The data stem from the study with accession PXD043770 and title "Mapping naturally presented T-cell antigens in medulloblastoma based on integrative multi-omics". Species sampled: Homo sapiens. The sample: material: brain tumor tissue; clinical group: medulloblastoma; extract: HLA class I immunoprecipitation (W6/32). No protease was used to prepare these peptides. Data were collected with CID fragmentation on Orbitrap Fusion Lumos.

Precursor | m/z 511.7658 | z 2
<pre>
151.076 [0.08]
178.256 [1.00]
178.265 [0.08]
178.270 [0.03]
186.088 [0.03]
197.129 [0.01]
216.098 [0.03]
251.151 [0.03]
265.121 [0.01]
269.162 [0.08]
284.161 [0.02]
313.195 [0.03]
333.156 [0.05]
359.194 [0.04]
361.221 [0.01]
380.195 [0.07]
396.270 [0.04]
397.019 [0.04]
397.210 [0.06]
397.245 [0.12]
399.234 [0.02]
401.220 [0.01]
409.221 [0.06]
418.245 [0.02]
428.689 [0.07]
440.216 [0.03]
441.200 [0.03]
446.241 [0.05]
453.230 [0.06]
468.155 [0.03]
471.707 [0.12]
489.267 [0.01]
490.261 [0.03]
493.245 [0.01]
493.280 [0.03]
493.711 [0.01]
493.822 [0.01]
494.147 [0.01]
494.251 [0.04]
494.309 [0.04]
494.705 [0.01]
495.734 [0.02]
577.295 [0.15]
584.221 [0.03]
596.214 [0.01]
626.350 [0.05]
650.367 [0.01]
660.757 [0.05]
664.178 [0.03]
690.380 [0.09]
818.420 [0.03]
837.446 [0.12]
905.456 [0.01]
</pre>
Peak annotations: 186.088 (b2); 333.156 (b3); 361.221 (y3); 418.245 (a4); 446.241 (b4); 453.230 (b8^2+); 490.261 (y4); 577.295 (y5); 690.380 (y6); 818.420 (b7); 837.446 (y7); 905.456 (b8)
Plausible peptides:
- GQFLSERSV: 99%
Monoisotopic mass: 1021.5193 Da
Error: -2.2 ppm
Intensity explained: 20%
Bonds covered: 7 of 8
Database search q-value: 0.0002
Source protein: 1-phosphatidylinositol 4,5-bisphosphate phosphodiesterase beta-2 (PLCB2, Q00722)
Observed mass: 1021.517 Da
Order taken from the database: G1-Q2